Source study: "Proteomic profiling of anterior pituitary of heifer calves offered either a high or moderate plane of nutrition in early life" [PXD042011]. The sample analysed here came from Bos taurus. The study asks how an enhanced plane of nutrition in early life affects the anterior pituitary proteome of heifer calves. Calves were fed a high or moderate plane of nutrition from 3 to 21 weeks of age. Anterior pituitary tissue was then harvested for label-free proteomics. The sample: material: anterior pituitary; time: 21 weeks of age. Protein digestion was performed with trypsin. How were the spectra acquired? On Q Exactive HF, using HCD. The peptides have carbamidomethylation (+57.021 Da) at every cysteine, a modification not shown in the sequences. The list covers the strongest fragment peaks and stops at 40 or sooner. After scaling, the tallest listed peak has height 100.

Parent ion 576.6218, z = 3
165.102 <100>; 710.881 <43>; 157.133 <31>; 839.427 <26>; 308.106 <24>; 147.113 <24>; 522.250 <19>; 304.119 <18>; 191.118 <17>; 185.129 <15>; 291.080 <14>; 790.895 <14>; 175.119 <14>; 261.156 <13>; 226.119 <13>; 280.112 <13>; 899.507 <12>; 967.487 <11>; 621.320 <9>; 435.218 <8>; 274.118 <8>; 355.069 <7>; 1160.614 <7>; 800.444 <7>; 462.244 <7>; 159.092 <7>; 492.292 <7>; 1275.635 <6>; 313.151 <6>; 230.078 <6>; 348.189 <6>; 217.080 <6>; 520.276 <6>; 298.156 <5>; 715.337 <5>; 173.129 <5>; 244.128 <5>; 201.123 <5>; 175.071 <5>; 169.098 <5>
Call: FCGTFRPGALVSSSNK (99%)
PTMs: only the fixed ones
Molecular formula: C75H118N22O23S
Theoretical neutral mass: 1726.8461 Da
Backbone bonds with an ion: 8 of 15
From protein: Procollagen C-endopeptidase enhancer 2 (PCOLCE2, Q1RMV2)
Taxon: Bos taurus
Stretches of unproven order: G3-L10
Explained peaks: 147.113 [y(1)] | 226.119 [int PGA] | 244.128 [y(2)-NH3] | 261.156 [y(2)] | 280.112 [a(2)] | 308.106 [b(2)] | 348.189 [y(3)] | 435.218 [y(4)] | 462.244 [int GTFR] | 522.250 [y(5)] | 621.320 [y(6)] | 710.881 [y(14)++] | 790.895 [y(15)++] | 1275.635 [b(12)-H2O]